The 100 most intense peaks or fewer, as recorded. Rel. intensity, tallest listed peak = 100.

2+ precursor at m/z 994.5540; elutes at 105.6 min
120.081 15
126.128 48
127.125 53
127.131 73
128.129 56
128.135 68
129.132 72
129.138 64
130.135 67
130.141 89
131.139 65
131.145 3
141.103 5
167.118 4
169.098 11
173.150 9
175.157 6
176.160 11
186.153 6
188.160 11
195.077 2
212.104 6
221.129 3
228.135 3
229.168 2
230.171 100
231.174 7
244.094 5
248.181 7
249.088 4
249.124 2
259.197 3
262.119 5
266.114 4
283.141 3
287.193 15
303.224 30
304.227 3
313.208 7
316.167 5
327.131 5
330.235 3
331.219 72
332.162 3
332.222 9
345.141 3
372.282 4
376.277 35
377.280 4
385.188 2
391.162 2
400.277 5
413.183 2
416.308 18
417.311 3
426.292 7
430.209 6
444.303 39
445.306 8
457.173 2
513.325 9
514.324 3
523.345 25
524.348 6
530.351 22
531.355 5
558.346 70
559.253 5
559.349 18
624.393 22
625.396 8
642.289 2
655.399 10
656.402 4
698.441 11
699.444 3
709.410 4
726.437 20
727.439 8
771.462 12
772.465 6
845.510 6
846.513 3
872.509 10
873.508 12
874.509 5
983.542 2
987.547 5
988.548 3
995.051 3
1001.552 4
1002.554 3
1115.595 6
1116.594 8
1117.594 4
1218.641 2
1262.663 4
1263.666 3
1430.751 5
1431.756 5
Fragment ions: {"120.081": "imm F", "126.128": "tag reporter", "127.125": "tag reporter", "127.131": "tag reporter", "128.129": "tag reporter", "128.135": "tag reporter", "129.132": "tag reporter", "129.138": "tag reporter", "130.135": "tag reporter", "130.141": "tag reporter", "131.139": "tag reporter", "131.145": "tag reporter", "141.103": "internal PA-CO", "169.098": "internal PA", "212.104": "internal NP", "221.129": "internal TF-CO", "228.135": "internal LN", "230.171": "cleaved tag", "231.174": "cleaved tag isotope", "244.094": "internal NE", "249.124": "internal TF", "262.119": "internal FN", "283.141": "internal NPA", "303.224": "a1+", "304.227": "a1+ isotope", "316.167": "internal PAF", "327.131": "internal NET-H2O", "331.219": "b1+", "332.222": "b1+ isotope", "345.141": "internal NET", "376.277": "y1+", "377.280": "y1+ isotope", "391.162": "internal FNE", "416.308": "a2+", "417.311": "a2+ isotope", "426.292": "b2-H2O+", "430.209": "internal NPAF", "444.303": "b2+", "445.306": "b2+ isotope", "523.345": "y2+", "524.348": "y2+ isotope", "530.351": "a3+", "531.355": "a3+ isotope", "558.346": "b3+", "559.253": "internal PAFNE", "559.349": "b3+ isotope", "624.393": "y3+", "625.396": "y3+ isotope", "655.399": "b4+", "656.402": "b4+ isotope", "698.441": "a5+", "699.444": "a5+ isotope", "709.410": "b5-NH3+", "726.437": "b5+", "727.439": "b5+ isotope", "771.462": "y4+", "772.465": "y4+ isotope", "845.510": "a6+", "846.513": "a6+ isotope", "872.509": "y5+", "873.508": "b6+", "874.509": "b6+ isotope", "983.542": "y6-H2O+", "987.547": "b7+", "988.548": "b7+ isotope", "1001.552": "y6+", "1002.554": "y6+ isotope", "1115.595": "y7+", "1116.594": "b8+", "1117.594": "b8+ isotope", "1262.663": "y8+", "1263.666": "y8+ isotope", "1430.751": "y10+", "1431.756": "y10+ isotope"}
Putative peptide: (tmt)-TLNPAFNETFTFK(tmt) (confidence 99%)
Molecular formula: C88[13C]8H144N18[15N]2O25
Monoisotopic mass: 1987.0821 Da
Matched intensity: 92%
Cleavages seen: 12 of 12

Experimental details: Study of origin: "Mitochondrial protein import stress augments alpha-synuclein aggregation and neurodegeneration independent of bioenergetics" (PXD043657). organism=Mus musculus. The enzyme used for digestion was trypsin. The mass spectrometer used for acquisition was Orbitrap Fusion Lumos.